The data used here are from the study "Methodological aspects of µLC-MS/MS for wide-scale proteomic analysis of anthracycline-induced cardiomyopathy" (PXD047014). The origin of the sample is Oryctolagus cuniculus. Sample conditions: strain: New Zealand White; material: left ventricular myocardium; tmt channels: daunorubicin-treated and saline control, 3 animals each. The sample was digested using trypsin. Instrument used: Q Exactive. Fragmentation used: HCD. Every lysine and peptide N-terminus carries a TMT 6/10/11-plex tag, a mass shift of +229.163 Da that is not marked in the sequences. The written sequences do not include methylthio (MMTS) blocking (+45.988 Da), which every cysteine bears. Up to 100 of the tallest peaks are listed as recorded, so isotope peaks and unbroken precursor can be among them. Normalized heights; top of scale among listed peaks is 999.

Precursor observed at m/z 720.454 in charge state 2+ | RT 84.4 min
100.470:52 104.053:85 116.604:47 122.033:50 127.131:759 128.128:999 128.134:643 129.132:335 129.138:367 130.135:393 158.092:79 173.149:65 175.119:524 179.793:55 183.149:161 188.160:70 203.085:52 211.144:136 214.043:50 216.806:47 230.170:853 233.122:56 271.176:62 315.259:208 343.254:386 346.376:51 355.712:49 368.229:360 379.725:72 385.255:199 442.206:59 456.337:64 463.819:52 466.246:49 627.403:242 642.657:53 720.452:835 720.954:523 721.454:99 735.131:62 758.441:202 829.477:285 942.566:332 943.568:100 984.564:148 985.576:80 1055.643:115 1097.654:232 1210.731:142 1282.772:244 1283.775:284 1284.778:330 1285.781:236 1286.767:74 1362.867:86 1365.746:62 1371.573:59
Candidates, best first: {"LIGNMALLPIR": "almost certain"}
Formula: C63[13C]4H119N16[15N]O15S | Intensity explained: 80% | Backbone bonds with an ion: 8 of 10 | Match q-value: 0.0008 | Residues the ladder does not order: G3-N4, P9-I10
Annotated peaks: {"128.128": "reporter ion", "230.170": "whole tag", "720.452": "precursor++", "127.131": "reporter ion", "128.134": "reporter ion", "175.119": "y1", "720.954": "precursor++ isotope", "130.135": "reporter ion", "343.254": "b1", "129.138": "reporter ion", "368.229": "y3-NH3", "129.132": "reporter ion", "942.566": "b7", "829.477": "b6", "627.403": "b4", "1097.654": "y10", "315.259": "a1", "758.441": "b5", "385.255": "y3", "183.149": "internal-LP-CO", "984.564": "y9", "211.144": "internal-LP", "1055.643": "b8", "943.568": "b7 isotope", "721.454": "precursor++ 2nd isotope", "104.053": "M immonium", "985.576": "y9 isotope", "158.092": "y1-NH3", "456.337": "b2", "271.176": "y2-NH3", "203.085": "internal-MA"}